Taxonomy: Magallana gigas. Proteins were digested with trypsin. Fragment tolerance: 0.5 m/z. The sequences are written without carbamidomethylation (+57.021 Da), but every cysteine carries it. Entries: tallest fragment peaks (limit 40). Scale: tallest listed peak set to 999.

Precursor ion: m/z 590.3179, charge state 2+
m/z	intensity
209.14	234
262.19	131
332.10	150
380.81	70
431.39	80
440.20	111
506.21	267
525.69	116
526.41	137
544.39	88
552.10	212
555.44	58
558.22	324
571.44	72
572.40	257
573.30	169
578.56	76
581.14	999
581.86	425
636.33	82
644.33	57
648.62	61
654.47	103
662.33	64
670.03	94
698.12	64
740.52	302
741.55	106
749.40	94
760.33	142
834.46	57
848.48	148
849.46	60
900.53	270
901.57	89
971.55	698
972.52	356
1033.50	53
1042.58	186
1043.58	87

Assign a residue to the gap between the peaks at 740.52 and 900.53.
The separation is 160.01, consistent with cysteine (C) with carbamidomethylation at residue mass 160.03.

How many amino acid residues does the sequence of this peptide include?
It contains 11 residues.

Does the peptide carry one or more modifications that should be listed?
No, none to report.

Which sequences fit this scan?
* HAACPVLVGQK - 99%

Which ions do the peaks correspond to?
209.14 is b2; 262.19 is b3-H2O; 332.10 is y3; 431.39 is y4; 440.20 is b4; 526.41 is y5-H2O; 544.39 is y5; 581.14 is precursor-H2O^2+; 636.33 is b6; 740.52 is y7; 741.55 is y7 M+1; 749.40 is b7; 848.48 is b8; 849.46 is b8 M+1; 900.53 is y8; 901.57 is y8 M+1; 971.55 is y9; 972.52 is y9 M+1; 1033.50 is b10; 1042.58 is y10; 1043.58 is y10 M+1

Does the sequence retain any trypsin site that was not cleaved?
No, none.

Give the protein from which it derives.
procollagen-proline 4-dioxygenase (A0A8W8ILA0), residues 596 to 606 (not unique: other genes encoding it, 3).

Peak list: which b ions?
b2, b4, b6, b7, b8 and b10.

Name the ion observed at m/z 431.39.
m/z 431.39, ion y4, the last 4 residues (VGQK), charge 1+.